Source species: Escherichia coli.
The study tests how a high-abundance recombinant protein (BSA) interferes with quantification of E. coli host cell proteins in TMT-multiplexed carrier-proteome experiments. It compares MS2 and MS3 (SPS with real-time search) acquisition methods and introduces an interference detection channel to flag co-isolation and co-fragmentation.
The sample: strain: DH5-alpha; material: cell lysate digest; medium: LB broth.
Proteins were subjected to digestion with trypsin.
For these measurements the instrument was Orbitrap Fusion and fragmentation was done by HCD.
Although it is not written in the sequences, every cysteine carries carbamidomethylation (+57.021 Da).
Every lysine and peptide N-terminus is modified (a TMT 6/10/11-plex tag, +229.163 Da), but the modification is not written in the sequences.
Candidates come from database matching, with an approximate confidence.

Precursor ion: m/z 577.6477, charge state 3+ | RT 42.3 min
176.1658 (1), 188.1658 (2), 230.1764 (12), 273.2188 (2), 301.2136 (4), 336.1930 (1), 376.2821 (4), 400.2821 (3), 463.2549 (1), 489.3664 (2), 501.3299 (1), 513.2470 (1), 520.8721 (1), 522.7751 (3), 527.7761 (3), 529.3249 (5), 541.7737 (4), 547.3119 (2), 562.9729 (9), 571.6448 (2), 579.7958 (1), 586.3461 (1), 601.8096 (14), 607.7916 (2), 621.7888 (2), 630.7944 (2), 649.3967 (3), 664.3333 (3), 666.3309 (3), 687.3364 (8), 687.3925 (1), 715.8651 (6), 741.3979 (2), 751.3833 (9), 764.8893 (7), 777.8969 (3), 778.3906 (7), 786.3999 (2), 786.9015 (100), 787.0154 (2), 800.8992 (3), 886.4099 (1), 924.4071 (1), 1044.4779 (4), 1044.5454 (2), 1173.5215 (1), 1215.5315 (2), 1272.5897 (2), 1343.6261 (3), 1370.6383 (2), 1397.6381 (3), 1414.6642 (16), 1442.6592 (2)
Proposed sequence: AVEGTPFECLK + a sodium ion in place of a proton (+21.982 Da) (site open) (prob. 0.90)
Organism: Escherichia coli
Observed mass: 1729.921 Da
What each peak is: 376.2821 is y1; 489.3664 is y2; 649.3967 is y3; 1044.5454 is y6; 522.7751 is y6(2+); 601.8096 is y8(2+); 666.3309 is y9(2+); 715.8651 is y10(2+); 301.2136 is b1; 400.2821 is b2; 529.3249 is b3; 586.3461 is b4; 687.3925 is b5; 273.2188 is a1; 501.3299 is a3; 571.6448 is precursor-H2O(3+)